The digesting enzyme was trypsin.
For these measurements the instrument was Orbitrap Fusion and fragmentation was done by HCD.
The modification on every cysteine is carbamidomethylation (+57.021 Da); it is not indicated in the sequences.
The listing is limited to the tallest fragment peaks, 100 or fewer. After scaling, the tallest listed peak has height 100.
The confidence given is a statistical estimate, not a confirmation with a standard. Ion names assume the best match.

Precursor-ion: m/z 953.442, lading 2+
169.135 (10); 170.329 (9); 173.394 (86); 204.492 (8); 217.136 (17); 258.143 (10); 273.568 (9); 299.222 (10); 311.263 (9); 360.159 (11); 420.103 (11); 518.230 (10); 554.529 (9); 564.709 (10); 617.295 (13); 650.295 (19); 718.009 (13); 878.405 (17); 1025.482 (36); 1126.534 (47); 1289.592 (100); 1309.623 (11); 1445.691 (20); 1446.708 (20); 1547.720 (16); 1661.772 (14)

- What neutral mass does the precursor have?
  Computed: 1904.869 Da. Method: (m/z − 1.00728) × 2.

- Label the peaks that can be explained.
  650.295 y6, 878.405 y8, 1025.482 y9, 1126.534 y10, 1289.592 y11, 1445.691 y13, 1661.772 y15, 360.159 b3, 518.230 b5, 617.295 b6, 217.136 a2

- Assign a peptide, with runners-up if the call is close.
  LMDTGVYTFEVDTDATK (99%)